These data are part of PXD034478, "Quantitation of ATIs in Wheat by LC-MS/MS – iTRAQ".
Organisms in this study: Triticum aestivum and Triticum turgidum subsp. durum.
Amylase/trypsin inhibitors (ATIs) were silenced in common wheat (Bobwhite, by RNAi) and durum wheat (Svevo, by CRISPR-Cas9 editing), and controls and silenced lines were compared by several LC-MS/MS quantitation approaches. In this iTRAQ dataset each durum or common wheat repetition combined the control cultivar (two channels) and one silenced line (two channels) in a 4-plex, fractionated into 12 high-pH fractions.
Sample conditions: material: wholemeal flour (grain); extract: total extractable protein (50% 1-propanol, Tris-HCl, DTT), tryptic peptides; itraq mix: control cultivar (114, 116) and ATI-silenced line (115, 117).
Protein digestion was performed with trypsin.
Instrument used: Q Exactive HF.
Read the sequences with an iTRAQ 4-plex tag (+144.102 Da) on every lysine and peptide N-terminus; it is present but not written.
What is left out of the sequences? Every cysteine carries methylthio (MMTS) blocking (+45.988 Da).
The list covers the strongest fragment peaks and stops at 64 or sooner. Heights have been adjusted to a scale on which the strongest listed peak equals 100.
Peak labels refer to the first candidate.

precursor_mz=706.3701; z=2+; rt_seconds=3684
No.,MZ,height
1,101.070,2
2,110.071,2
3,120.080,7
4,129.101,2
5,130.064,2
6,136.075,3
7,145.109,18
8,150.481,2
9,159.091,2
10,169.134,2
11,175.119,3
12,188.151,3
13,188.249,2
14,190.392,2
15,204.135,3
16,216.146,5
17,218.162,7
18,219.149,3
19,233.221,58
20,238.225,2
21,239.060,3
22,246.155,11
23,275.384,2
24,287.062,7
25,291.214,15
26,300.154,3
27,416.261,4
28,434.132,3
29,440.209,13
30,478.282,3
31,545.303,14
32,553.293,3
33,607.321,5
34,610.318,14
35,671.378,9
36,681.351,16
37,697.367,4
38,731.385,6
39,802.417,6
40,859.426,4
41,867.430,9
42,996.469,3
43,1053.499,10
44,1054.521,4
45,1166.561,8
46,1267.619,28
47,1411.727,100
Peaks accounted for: 291.21 -> y1 +K; 440.21 -> y2 +C; 553.29 -> y3 +L; 610.32 -> y4 +G; 681.35 -> y5 +A; 867.43 -> y6 +W; 996.47 -> y7 +E; 1053.50 -> y8 +G; 1166.56 -> y9 +L; 246.16 -> b1 +T; 416.26 -> b3 +LG; 545.30 -> b4 +E; 731.39 -> b5 +W; 802.42 -> b6 +A; 859.43 -> b7 +G; 218.16 -> a1; 697.37 -> p-H2O^2; 1411.73 -> p; 300.15 -> internal-LGE; 159.09 -> immonium W; 145.11 -> intact tag
Interpretation: TLGEWAGLCK
Confidence: confident
Calculated monoisotopic mass: 1410.7243 Da | Order taken from the database: none